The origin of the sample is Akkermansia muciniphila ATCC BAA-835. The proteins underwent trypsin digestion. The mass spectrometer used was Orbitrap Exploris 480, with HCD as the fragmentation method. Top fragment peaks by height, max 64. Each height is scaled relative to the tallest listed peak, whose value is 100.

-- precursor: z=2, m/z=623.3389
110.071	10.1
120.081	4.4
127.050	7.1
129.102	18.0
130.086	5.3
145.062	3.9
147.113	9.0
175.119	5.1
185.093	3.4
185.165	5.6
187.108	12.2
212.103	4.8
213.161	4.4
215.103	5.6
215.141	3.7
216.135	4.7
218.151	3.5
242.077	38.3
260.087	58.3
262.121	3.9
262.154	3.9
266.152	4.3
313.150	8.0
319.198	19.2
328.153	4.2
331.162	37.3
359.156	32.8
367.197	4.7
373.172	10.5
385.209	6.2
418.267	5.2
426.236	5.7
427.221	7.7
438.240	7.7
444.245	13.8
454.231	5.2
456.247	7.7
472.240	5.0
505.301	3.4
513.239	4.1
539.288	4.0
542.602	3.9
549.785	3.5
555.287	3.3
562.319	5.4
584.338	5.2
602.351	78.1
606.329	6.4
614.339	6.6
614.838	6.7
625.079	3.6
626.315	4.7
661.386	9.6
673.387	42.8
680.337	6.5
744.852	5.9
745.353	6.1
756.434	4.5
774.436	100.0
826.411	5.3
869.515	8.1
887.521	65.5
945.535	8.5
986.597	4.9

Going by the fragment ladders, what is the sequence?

The precursor at m/z 623.3389 with charge 2+ has a neutral mass of 1244.663 Da.

In the y series, reading runs from the C-terminus and begins at water plus a proton (19.018):
y1 147.113: +128.095 = K
y2 218.151: +71.038 = A
y3 319.198: +101.047 = T
y4 418.267: +99.069 = V
y5 505.301: +87.034 = S
y6 602.351: +97.050 = P
y7 673.387: +71.036 = A
y8 774.436: +101.049 = T
y9 887.521: +113.085 = L/I
y10 986.597: +99.076 = V
Beyond the last y ion, up to the whole peptide (MH+): 259.07 = residues left unassigned

We read the b series from the N-terminus, starting from a proton (1.007):
b2 145.062: +144.055 = possibly G + S (order not shown)
b3 260.087: +115.025 = D
b4 359.156: +99.069 = V
b5 472.240: +113.084 = L/I

Together the steps give [144.055 Da]DVLTAPSVTAK, with each open stretch written as its mass. L = Leu or Ile.

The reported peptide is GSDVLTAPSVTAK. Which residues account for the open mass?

144.055 = GS (calculated 144.053)
Total: 1244.661 Da calculated, 1244.663 Da from the precursor.

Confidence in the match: 99%
Interpreted peaks: 127.050 [b2-H2O] | 129.102 [y1-H2O] | 130.086 [y1-NH3] | 145.062 [b2] | 147.113 [y1] | 185.093 [internal PS] | 185.165 [internal VL-CO] | 187.108 [internal SV] | 213.161 [internal VL] | 215.103 [internal DV] | 215.141 [internal LT] | 218.151 [y2] | 242.077 [b3-H2O] | 260.087 [b3] | 319.198 [y3] | 331.162 [a4] | 359.156 [b4] | 385.209 [internal PSVT] | 418.267 [y4] | 444.245 [a5] | 454.231 [b5-H2O] | 456.247 [internal PSVTA] | 472.240 [b5] | 505.301 [y5] | 584.338 [y6-H2O] | 602.351 [y6] | 614.339 [precursor-H2O 2+] | 614.838 [precursor-H2O 2+ 13C] | 626.315 [b7-H2O] | 673.387 [y7] | 756.434 [y8-H2O] | 774.436 [y8] | 869.515 [y9-H2O] | 887.521 [y9] | 986.597 [y10]